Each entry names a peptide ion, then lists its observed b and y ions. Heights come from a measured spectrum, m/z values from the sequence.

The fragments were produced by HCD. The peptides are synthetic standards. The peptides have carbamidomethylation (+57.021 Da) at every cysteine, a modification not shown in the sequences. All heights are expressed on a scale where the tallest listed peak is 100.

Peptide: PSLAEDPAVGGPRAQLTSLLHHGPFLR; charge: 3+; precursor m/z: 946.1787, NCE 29
175.119 / 12 <y1>; 185.092 / 19 <b2>
298.176 / 19 <b3>; 369.213 / 15 <b4>
432.235 / 6 <y7^2>; 488.777 / 3 <y8^2>
498.256 / 10 <b5>; 589.346 / 11 <y5>
613.283 / 32 <b6>; 726.405 / 10 <y6>
780.412 / 3 <b16^2>; 781.373 / 4 <b8>
863.464 / 12 <y7>; 880.441 / 3 <b9>
937.463 / 8 <b10>; 950.537 / 4 <y17^2>
979.048 / 17 <y18^2>; 1028.582 / 5 <y19^2>
1056.066 / 7 <b21^2>; 1064.100 / 6 <y20^2>
1112.627 / 100 <y21^2>; 1124.595 / 3 <b22^2>
1170.140 / 22 <y22^2>; 1234.661 / 20 <y23^2>
1270.180 / 23 <y24^2>; 1326.722 / 7 <y25^2>
1370.238 / 16 <y26^2>

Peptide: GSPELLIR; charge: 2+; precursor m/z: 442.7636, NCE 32
175.119 / 100 <y1>; 288.203 / 7 <y2>
370.737 / 10 <y6^2>; 514.371 / 8 <y4>
643.414 / 8 <y5>; 740.466 / 5 <y6>

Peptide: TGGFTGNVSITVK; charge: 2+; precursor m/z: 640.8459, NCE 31
147.113 / 31 <y1>; 159.076 / 44 <b2>
216.098 / 69 <b3>; 246.181 / 15 <y2>
347.229 / 73 <y3>; 363.166 / 15 <b4>
459.766 / 3 <y9^2>; 460.313 / 14 <y4>
464.214 / 5 <b5>; 521.235 / 1 <b6>
533.301 / 3 <y10^2>; 547.345 / 36 <y5>
635.278 / 2 <b7>; 646.413 / 18 <y6>
734.347 / 4 <b8>; 760.456 / 15 <y7>
817.478 / 83 <y8>; 821.379 / 2 <b9>
918.525 / 100 <y9>; 934.463 / 2 <b10>
1035.510 / 1 <b11>; 1065.594 / 13 <y10>
1122.615 / 18 <y11>; 1134.579 / 1 <b12>
1179.637 / 7 <y12>

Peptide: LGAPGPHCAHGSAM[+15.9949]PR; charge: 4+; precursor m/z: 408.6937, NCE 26
171.113 / 6 <b2>; 175.119 / 1 <y1>
242.150 / 1 <b3>; 272.172 / 1 <y2>
386.182 / 2 <y7^2>; 412.850 / 5 <y11^3>
421.701 / 1 <y8^2>; 431.857 / 5 <y12^3>
454.201 / 1 <b14^3>; 464.208 / 100 <y13^3>
487.887 / 7 <y14^3>; 490.244 / 2 <y4>
501.716 / 3 <y9^2>; 506.894 / 8 <y15^3>
570.245 / 3 <y10^2>; 577.276 / 2 <y5>
618.772 / 9 <y11^2>; 634.298 / 8 <y6>
647.282 / 14 <y12^2>; 695.809 / 18 <y13^2>
771.357 / 1 <y7>; 842.394 / 1 <y8>
1002.424 / 1 <y9>

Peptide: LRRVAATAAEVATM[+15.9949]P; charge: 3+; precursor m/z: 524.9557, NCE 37
116.071 / 28 <y1>; 213.650 / 1 <b3^2>
263.106 / 4 <y2>; 270.192 / 1 <b2>
334.222 / 1 <b6^2>; 364.154 / 1 <y3>
384.746 / 1 <b7^2>; 420.264 / 3 <b8^2>
426.294 / 1 <b3>; 455.783 / 11 <b9^2>
520.304 / 100 <b10^2>; 569.838 / 41 <b11^2>
605.357 / 28 <b12^2>; 655.881 / 11 <b13^2>
729.398 / 2 <b14^2>; 730.388 / 1 <y14^2>
839.521 / 1 <b8>; 910.558 / 1 <b9>
1039.601 / 2 <b10>; 1138.669 / 1 <b11>
1209.706 / 1 <b12>

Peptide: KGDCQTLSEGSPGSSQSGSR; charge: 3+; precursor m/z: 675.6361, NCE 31
175.119 / 2 <y1>; 262.151 / 1 <y2>
301.151 / 1 <b3>; 319.172 / 3 <y3>
345.647 / 3 <b6^2>; 402.189 / 2 <b7^2>
406.204 / 6 <y4>; 431.704 / 100 <y9^2>
445.705 / 3 <b8^2>; 475.220 / 6 <y10^2>
510.227 / 1 <b9^2>; 534.263 / 5 <y5>
538.737 / 6 <b10^2>; 568.252 / 2 <y12^2>
582.253 / 4 <b11^2>; 589.240 / 3 <b5>
611.768 / 1 <y13^2>; 621.295 / 10 <y6>
659.291 / 1 <b13^2>; 690.288 / 9 <b6>
708.327 / 10 <y7>; 765.349 / 23 <y8>
803.372 / 17 <b7>; 862.401 / 62 <y9>
890.404 / 8 <b8>; 949.433 / 4 <y10>
1006.455 / 7 <y11>; 1019.446 / 7 <b9>
1076.468 / 8 <b10>; 1135.497 / 3 <y12>
1163.500 / 19 <b11>; 1222.529 / 2 <y13>